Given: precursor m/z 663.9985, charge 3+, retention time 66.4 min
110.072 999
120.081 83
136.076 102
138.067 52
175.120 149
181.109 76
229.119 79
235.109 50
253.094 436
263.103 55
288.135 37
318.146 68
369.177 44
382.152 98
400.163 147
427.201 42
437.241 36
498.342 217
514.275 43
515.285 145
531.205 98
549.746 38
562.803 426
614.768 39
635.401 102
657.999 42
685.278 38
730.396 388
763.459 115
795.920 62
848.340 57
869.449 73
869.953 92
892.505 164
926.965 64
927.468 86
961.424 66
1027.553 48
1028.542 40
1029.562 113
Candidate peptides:
1) HDFMPGYLHEQHPLLR (very high)
Formula: C91H132N26O23S
Calculated mass: 1988.9679 Da
Precursor error: +2.9 ppm
Intensity explained: 81%
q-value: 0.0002
Taxon: Marchantia polymorpha
Measured neutral mass: 1988.974 Da
Order taken from the database: P5-G6, P13-L15
Explained peaks:
m/z 110.072: imm H
m/z 253.094: b2
m/z 730.396: y12++
m/z 498.342: y4
m/z 892.505: y7
m/z 175.120: y1
m/z 400.163: b3
m/z 515.285: y8++
m/z 763.459: y6
m/z 1029.562: y8
m/z 136.076: imm Y
m/z 635.401: y5
m/z 531.205: b4
m/z 382.152: b3-H2O
m/z 869.953: y14++ isotope
m/z 927.468: y15++ isotope
m/z 120.081: imm F
m/z 869.449: y14++
m/z 318.146: internal PGY
m/z 961.424: b8
m/z 926.965: y15++
m/z 795.920: y13++
m/z 848.340: b7
m/z 263.103: internal DF
m/z 235.109: internal DF-CO
m/z 657.999: prec-H2O+++
m/z 549.746: b9++
m/z 685.278: b6

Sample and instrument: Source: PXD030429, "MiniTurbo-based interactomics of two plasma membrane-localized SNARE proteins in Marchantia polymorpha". Sample: Marchantia polymorpha. Digestion enzyme: trypsin. Instrument = Q Exactive; fragmentation = HCD.